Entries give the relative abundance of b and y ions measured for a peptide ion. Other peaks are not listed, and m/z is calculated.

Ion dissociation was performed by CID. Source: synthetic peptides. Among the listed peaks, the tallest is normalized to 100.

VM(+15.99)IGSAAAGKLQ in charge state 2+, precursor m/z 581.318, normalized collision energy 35
1) 247.111/31 = b2
2) 260.160/17 = y2
3) 329.698/1 = y7^2
4) 360.195/17 = b3
5) 388.255/10 = y3
6) 417.217/14 = b4
7) 445.277/63 = y4
8) 451.742/4 = b10^2
9) 458.267/7 = y10^2
10) 504.249/9 = b5
11) 508.284/19 = b11^2
12) 516.314/64 = y5
13) 531.784/11 = y11^2
14) 575.286/3 = b6
15) 587.351/27 = y6
16) 646.323/24 = b7
17) 658.388/25 = y7
18) 717.360/34 = b8
19) 745.420/34 = y8
20) 774.381/8 = b9
21) 802.442/58 = y9
22) 902.476/31 = b10
23) 915.526/100 = y10
24) 1015.560/57 = b11

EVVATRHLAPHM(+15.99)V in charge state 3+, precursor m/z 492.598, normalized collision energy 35
1) 201.594/15 = y3^2
2) 229.118/8 = b2
3) 265.122/13 = y2
4) 328.187/2 = b3
5) 342.181/4 = y6^2
6) 397.219/6 = b7^2
7) 399.224/15 = b4
8) 402.181/6 = y3
9) 410.710/6 = y7^2
10) 453.761/92 = b8^2
11) 499.233/13 = y4
12) 500.271/6 = b5
13) 539.285/13 = y9^2
14) 570.270/10 = y5
15) 574.803/48 = y10^2
16) 606.336/17 = b11^2
17) 624.338/100 = y11^2
18) 679.854/6 = b12^2
19) 683.354/6 = y6
20) 793.432/2 = b7

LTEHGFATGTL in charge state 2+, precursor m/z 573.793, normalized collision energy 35
1) 215.139/12 = b2
2) 233.150/16 = y2
3) 290.171/16 = y3
4) 343.169/12 = b6^2
5) 391.219/20 = y4
6) 429.211/8 = b8^2
7) 457.722/40 = b9^2
8) 462.256/24 = y5
9) 466.727/4 = y9^2
10) 481.241/20 = b4
11) 508.246/100 = b10^2
12) 517.251/20 = y10^2
13) 538.262/20 = b5
14) 666.346/8 = y7
15) 685.330/40 = b6
16) 756.367/80 = b7
17) 803.405/4 = y8
18) 857.415/60 = b8
19) 914.437/36 = b9
20) 932.447/12 = y9
21) 1015.484/32 = b10

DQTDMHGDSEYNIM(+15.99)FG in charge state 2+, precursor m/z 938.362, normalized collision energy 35
1) 370.143/19 = y3
2) 483.227/6 = y4
3) 597.270/5 = y5
4) 697.252/6 = b12^2
5) 708.782/1 = y12^2
6) 728.267/3 = b6
7) 753.794/11 = b13^2
8) 760.333/12 = y6
9) 766.295/6 = y13^2
10) 785.288/1 = b7
11) 816.819/4 = y14^2
12) 827.311/100 = b14^2
13) 880.848/4 = y15^2
14) 889.376/6 = y7
15) 900.846/76 = b15^2
16) 976.408/4 = y8
17) 987.347/3 = b9
18) 1116.390/16 = b10
19) 1148.456/4 = y10
20) 1279.453/21 = b11
21) 1285.515/1 = y11
22) 1393.496/13 = b12
23) 1416.556/2 = y12
24) 1506.580/48 = b13
25) 1531.583/2 = y13
26) 1653.616/3 = b14

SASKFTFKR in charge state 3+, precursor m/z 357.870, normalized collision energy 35
1) 159.076/12 = b2
2) 175.119/3 = y1
3) 225.645/2 = y3^2
4) 303.214/4 = y2
5) 349.703/3 = y5^2
6) 413.750/6 = y6^2
7) 449.245/6 = b8^2
8) 450.282/3 = y3
9) 457.266/100 = y7^2
10) 492.785/19 = y8^2
11) 551.330/3 = y4
12) 698.398/7 = y5

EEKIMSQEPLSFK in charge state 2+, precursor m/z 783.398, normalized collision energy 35
1) 294.181/3 = y2
2) 381.213/10 = y3
3) 387.187/3 = b3
4) 500.271/23 = b4
5) 533.766/3 = y9^2
6) 536.753/3 = b9^2
7) 591.350/47 = y5
8) 631.312/13 = b5
9) 654.355/47 = y11^2
10) 710.345/13 = b12^2
11) 718.344/7 = b6
12) 718.876/53 = y12^2
13) 720.393/20 = y6
14) 846.403/7 = b7
15) 848.451/10 = y7
16) 935.483/70 = y8
17) 975.445/10 = b8
18) 1066.524/100 = y9
19) 1179.608/40 = y10
20) 1185.582/3 = b10
21) 1272.614/3 = b11
22) 1419.682/7 = b12

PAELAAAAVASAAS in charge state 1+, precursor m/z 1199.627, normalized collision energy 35
1) 411.224/2 = b4
2) 482.261/1 = b5
3) 553.298/3 = b6
4) 624.335/6 = b7
5) 695.372/14 = b8
6) 794.441/27 = b9
7) 865.478/37 = b10
8) 952.510/19 = b11
9) 1023.547/25 = b12
10) 1094.584/100 = b13

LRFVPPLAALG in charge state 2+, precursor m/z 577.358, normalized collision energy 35
1) 447.782/4 = b8^2
2) 483.300/62 = b9^2
3) 516.329/7 = b4
4) 539.842/100 = b10^2
5) 638.387/8 = y7
6) 823.519/2 = b7
7) 894.556/2 = b8
8) 965.593/12 = b9

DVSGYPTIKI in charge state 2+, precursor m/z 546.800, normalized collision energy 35
1) 215.103/26 = b2
2) 260.197/26 = y2
3) 286.194/1 = y5^2
4) 302.135/8 = b3
5) 359.156/4 = b4
6) 373.281/3 = y3
7) 439.753/33 = y8^2
8) 474.329/3 = y4
9) 481.253/60 = b9^2
10) 489.287/3 = y9^2
11) 522.219/31 = b5
12) 571.381/43 = y5
13) 619.272/3 = b6
14) 720.320/4 = b7
15) 734.445/8 = y6
16) 791.466/18 = y7
17) 833.404/35 = b8
18) 878.498/100 = y8
19) 961.499/18 = b9

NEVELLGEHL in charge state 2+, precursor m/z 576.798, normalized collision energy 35
1) 244.093/33 = b2
2) 269.161/7 = y2
3) 284.658/3 = y5^2
4) 343.161/42 = b3
5) 398.203/8 = y3
6) 405.721/2 = y7^2
7) 455.225/100 = y4
8) 472.204/17 = b4
9) 511.251/74 = b9^2
10) 519.777/7 = y9^2
11) 568.309/66 = y5
12) 585.288/7 = b5
13) 681.393/38 = y6
14) 698.372/48 = b6
15) 755.393/4 = b7
16) 810.436/63 = y7
17) 884.436/6 = b8
18) 909.504/77 = y8
19) 1021.495/4 = b9
20) 1038.547/1 = y9

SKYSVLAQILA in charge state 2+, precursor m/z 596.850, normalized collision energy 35
1) 203.139/18 = y2
2) 216.134/13 = b2
3) 316.223/12 = y3
4) 339.695/2 = b6^2
5) 375.213/2 = b7^2
6) 379.198/3 = b3
7) 439.243/5 = b8^2
8) 444.282/52 = y4
9) 466.230/22 = b4
10) 495.785/41 = b9^2
11) 515.319/42 = y5
12) 552.327/82 = b10^2
13) 553.334/77 = y10^2
14) 565.298/83 = b5
15) 628.403/42 = y6
16) 678.382/83 = b6
17) 727.471/11 = y7
18) 749.419/90 = b7
19) 814.503/4 = y8
20) 877.478/43 = b8
21) 977.567/21 = y9
22) 990.562/100 = b9
23) 1103.646/2 = b10

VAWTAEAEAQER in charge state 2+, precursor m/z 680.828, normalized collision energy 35
1) 304.162/14 = y2
2) 357.192/9 = b3
3) 432.220/37 = y3
4) 458.240/17 = b4
5) 502.736/3 = y9^2
6) 503.257/57 = y4
7) 529.277/29 = b5
8) 595.775/90 = y10^2
9) 631.294/6 = y11^2
10) 632.300/67 = y5
11) 658.320/29 = b6
12) 703.337/77 = y6
13) 729.357/25 = b7
14) 832.380/100 = y7
15) 858.399/29 = b8
16) 903.417/68 = y8
17) 929.436/25 = b9
18) 1004.464/52 = y9
19) 1057.495/15 = b10
20) 1186.537/11 = b11
21) 1190.544/8 = y10

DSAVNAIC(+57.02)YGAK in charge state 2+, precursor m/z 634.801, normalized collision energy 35
1) 218.150/2 = y2
2) 274.103/17 = b3
3) 275.171/8 = y3
4) 373.172/24 = b4
5) 438.235/11 = y4
6) 448.718/2 = y8^2
7) 487.215/8 = b5
8) 498.253/7 = y9^2
9) 533.771/14 = y10^2
10) 558.252/18 = b6
11) 577.287/2 = y11^2
12) 598.265/40 = y5
13) 671.336/12 = b7
14) 711.349/47 = y6
15) 782.387/26 = y7
16) 831.367/6 = b8
17) 896.429/100 = y8
18) 994.430/6 = b9
19) 995.498/17 = y9
20) 1051.451/4 = b10
21) 1066.535/3 = y10
22) 1122.488/6 = b11

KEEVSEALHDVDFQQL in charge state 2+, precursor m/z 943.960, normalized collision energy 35
1) 387.187/2 = b3
2) 388.219/3 = y3
3) 486.256/3 = b4
4) 501.238/1 = y8^2
5) 535.287/5 = y4
6) 569.772/1 = b10^2
7) 573.288/2 = b5
8) 619.307/2 = b11^2
9) 650.314/3 = y5
10) 676.820/3 = b12^2
11) 702.330/7 = b6
12) 749.383/5 = y6
13) 750.354/9 = b13^2
14) 773.368/10 = b7
15) 814.384/40 = b14^2
16) 815.391/9 = y14^2
17) 864.410/8 = y7
18) 878.413/100 = b15^2
19) 879.913/21 = y15^2
20) 886.452/27 = b8
21) 1001.469/29 = y8
22) 1023.511/26 = b9
23) 1114.553/11 = y9
24) 1138.537/16 = b10
25) 1185.590/10 = y10
26) 1237.606/29 = b11
27) 1314.632/2 = y11
28) 1352.633/29 = b12
29) 1401.664/8 = y12
30) 1499.701/17 = b13
31) 1500.733/17 = y13
32) 1627.760/13 = b14
33) 1629.776/7 = y14